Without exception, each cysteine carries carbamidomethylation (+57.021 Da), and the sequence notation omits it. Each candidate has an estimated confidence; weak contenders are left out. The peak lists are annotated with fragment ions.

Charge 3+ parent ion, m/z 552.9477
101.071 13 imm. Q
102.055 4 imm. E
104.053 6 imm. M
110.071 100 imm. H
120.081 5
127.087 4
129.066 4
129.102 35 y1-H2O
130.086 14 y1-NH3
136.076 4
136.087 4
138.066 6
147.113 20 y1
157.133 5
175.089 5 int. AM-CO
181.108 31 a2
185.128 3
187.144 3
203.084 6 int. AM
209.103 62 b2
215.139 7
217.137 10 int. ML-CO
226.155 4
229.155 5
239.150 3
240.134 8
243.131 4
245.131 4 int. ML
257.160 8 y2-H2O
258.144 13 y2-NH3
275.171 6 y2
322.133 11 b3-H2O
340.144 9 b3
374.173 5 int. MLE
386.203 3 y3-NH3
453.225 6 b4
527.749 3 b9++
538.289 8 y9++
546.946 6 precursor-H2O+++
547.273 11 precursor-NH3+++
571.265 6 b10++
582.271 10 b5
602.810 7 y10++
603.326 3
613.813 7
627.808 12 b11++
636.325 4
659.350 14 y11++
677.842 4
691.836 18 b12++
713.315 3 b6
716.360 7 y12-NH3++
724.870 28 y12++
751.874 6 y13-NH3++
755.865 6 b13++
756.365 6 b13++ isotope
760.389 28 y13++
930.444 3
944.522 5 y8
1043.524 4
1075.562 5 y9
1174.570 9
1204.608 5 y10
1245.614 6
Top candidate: HAMLEMNARSLQQK (prob. 0.99)
PTMs: none
Formula: C68H117N23O21S2
Calculated mass: 1655.8236 Da
Explained intensity: 84%
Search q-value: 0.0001
Protein match: Citron Rho-interacting kinase (CIT, O14578)
Residues: 1128-1141
Organism: Homo sapiens
Order not fixed by the main ion series: N7-R9

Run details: Organism of origin: Homo sapiens. The sample: material: brain; extract: sarkosyl-insoluble fraction; method: label-free LC-MS/MS, Q Exactive Plus. Digestion of the proteins employed trypsin. The fragmentation method was HCD.